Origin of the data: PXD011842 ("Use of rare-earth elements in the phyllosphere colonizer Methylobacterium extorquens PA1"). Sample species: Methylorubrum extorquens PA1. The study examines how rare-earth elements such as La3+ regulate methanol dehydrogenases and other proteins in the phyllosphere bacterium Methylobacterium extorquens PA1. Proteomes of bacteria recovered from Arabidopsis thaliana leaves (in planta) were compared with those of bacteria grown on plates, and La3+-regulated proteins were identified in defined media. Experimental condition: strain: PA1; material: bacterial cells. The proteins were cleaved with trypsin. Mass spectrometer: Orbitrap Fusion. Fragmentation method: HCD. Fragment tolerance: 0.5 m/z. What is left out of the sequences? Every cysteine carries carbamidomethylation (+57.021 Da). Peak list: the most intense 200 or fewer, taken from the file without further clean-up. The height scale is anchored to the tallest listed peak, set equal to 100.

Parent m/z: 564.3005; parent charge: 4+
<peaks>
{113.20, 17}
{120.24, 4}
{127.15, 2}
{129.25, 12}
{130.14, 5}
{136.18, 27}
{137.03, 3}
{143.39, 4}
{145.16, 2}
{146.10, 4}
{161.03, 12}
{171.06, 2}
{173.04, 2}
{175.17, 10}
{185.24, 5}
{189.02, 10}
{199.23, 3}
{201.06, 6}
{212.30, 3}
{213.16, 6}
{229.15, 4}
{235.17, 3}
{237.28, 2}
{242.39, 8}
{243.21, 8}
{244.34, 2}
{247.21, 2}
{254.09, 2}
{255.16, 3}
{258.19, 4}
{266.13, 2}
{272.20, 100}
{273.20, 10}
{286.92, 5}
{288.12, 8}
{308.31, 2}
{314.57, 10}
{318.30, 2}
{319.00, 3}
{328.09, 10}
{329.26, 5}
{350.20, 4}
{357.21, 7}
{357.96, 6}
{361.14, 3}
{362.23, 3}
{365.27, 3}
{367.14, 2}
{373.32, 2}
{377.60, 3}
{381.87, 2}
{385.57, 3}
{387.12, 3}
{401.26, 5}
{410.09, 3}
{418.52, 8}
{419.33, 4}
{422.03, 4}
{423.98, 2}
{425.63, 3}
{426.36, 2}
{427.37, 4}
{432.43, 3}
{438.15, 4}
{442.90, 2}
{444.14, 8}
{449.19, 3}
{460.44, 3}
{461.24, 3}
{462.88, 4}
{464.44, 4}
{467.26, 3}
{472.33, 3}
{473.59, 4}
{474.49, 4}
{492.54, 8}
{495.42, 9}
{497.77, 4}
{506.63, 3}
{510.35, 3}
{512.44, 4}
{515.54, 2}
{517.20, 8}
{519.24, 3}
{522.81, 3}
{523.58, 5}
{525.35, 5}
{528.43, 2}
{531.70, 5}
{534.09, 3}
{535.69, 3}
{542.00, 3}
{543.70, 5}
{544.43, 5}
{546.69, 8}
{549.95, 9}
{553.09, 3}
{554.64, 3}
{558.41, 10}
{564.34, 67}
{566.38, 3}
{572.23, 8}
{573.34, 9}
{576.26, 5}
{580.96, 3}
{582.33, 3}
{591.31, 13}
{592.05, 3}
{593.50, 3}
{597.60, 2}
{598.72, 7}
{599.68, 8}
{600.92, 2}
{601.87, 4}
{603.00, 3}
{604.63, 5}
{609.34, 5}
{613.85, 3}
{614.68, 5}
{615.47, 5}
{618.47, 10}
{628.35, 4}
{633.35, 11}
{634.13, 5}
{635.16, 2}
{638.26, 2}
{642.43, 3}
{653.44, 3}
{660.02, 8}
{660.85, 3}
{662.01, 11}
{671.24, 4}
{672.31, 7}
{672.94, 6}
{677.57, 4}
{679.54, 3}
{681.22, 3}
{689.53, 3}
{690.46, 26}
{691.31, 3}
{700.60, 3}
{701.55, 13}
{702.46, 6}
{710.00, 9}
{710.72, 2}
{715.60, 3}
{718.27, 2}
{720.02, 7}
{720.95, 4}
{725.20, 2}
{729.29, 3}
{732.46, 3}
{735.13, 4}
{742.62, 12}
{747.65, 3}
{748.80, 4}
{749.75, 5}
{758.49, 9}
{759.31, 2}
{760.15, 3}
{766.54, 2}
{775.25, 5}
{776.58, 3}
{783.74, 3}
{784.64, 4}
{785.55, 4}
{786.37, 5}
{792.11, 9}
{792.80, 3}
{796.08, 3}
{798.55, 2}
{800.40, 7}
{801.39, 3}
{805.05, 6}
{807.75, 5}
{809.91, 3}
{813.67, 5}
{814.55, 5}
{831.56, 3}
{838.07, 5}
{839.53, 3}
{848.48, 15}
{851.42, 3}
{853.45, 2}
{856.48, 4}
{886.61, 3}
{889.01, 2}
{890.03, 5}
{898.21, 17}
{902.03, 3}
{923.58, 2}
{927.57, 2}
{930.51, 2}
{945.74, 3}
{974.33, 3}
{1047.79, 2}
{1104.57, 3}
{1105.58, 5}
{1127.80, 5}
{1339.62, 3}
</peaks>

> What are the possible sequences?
{"GMVLVHQLGHYYLDLKDPR": "very high"}

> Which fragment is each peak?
[(136.18, "imm Y"), (161.03, "a_2"), (175.17, "y_1"), (189.02, "b_2"), (272.20, "y_2"), (288.12, "b_3"), (401.26, "b_4"), (618.47, "b_11++"), (628.35, "y_5"), (662.01, "b_17+++"), (856.48, "y_7")]

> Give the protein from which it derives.
Glutamate synthase [NADPH] large chain (gltB, A0AAX3WCW4), residues 235 to 253 (not unique: other genes encoding it, 1).